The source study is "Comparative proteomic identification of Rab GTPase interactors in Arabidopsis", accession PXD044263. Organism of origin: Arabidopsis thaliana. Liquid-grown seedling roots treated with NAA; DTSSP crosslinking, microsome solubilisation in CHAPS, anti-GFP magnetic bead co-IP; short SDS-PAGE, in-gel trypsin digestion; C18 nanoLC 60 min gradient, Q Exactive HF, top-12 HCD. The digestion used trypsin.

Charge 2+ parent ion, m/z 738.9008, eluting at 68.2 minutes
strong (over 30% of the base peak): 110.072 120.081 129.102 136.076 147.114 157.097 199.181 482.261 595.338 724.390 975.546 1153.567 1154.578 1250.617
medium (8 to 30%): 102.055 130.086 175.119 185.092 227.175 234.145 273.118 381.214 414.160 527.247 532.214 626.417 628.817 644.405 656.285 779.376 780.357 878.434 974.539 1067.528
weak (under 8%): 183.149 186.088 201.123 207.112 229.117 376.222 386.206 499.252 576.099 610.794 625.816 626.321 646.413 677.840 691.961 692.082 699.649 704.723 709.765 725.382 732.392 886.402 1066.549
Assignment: ILPSDNLELTFSK
Chance of being right: 0.99
Mods: none | Calculated monoisotopic mass: 1475.7872 Da | Precursor mass error: -0.1 ppm | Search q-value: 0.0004 | Observed mass: 1475.787 Da | Stretches of unproven order: D5-L7
Interpreted peaks: 147.11 = y1, 234.15 = y2, 381.21 = y3, 482.26 = y4, 595.34 = y5, 724.39 = y6, 1066.55 = y9, 1153.57 = y10, 1250.62 = y11, 625.82 = y11++, 227.18 = b2, 129.10 = y1-H2O, 130.09 = y1-NH3, 199.18 = a2, 157.10 = int PS-CO, 185.09 = int PS, 414.16 = int PSDN, 527.25 = int PSDNL, 656.29 = int PSDNLE, 102.06 = imm E, 120.08 = imm F, 626.32 = y11++ 13C, 1154.58 = y10 13C